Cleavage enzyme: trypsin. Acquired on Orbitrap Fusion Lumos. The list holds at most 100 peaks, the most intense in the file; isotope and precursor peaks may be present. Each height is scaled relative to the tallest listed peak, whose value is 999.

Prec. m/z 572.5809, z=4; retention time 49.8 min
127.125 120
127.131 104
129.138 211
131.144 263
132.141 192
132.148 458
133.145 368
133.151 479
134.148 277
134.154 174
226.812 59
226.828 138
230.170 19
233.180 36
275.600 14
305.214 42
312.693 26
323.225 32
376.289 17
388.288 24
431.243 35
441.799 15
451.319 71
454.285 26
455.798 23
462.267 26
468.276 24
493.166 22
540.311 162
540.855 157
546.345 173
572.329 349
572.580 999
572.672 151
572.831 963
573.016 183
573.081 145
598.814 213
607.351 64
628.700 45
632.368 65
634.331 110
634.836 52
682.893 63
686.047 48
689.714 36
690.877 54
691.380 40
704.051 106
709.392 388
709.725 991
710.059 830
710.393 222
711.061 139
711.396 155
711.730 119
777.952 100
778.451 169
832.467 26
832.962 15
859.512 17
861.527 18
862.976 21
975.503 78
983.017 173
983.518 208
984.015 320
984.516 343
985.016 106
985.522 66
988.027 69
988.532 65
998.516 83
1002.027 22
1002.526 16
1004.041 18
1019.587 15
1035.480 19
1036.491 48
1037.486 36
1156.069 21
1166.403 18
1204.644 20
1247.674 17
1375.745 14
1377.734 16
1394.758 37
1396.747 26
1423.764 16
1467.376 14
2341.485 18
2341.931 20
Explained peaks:
454.285 y5++
546.345 y7++ +AI
632.368 y9++ +GD
682.893 y10++ +T
832.467 y13++ +LGE
607.351 y14+++ +R
468.276 b1 +[TMTpro]-Y
312.693 b2++ +R
462.267 b5++ +LGE
598.814 b8++ +TGD
634.331 b9++ +A
690.877 b10++ +I
628.700 b12+++ +AK[TMTpro]
572.580 precursor++++
305.214 tag ion
127.125 reporter
127.131 reporter
129.138 reporter
131.144 reporter
132.141 reporter
132.148 reporter
133.145 reporter
133.151 reporter
134.148 reporter
134.154 reporter
572.831 precursor++++ isotope
573.081 precursor++++ 2nd isotope
634.836 b9++ isotope
691.380 b10++ isotope
832.962 y13++ isotope
Possible sequences:
1. [TMTpro]-YRLGETGDAIAK[TMTpro]QTR (very high, 99%)
Modifications: a TMTpro tag on the N-terminus and a TMTpro tag on K12
Molecular formula: C87[13C]14H169N25[15N]4O30
Monoisotopic mass: 2286.2941 Da
Cleavages seen: 8 of 14
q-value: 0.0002